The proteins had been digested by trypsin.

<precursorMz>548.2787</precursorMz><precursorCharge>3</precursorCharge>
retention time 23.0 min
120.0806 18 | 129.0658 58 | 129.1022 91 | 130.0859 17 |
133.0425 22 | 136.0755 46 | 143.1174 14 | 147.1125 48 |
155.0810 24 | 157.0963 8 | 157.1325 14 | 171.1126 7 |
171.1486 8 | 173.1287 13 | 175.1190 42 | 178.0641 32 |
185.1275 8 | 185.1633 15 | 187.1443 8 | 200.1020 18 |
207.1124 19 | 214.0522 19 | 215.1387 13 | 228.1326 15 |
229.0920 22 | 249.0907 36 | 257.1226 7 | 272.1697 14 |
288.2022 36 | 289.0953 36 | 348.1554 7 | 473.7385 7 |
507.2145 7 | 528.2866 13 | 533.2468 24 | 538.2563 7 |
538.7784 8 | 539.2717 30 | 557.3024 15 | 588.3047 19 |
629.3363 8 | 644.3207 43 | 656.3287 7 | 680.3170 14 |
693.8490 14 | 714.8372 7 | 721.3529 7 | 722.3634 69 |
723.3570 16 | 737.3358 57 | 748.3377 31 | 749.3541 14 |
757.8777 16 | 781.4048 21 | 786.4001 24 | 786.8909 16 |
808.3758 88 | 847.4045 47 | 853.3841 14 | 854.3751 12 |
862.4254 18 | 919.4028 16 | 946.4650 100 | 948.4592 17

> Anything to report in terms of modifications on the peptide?
Yes, it has carbamidomethylation on C13.

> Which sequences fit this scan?
AGAGVNNIPVKDC(+57.02)AEK
ID confidence: 0.99
Other possibilities: none

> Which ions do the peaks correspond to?
946.47 y8, 129.10 y1-H2O, 722.36 y13++, 129.07 b2, 147.11 y1, 644.32 y11++, 786.40 y15++, 133.04 C(cam) immonium, 200.10 b3, 130.09 y1-NH3, 757.88 y14++, 228.13 internal AGV, 693.85 y12++, 257.12 b4, 473.74 y8++, 507.21 y4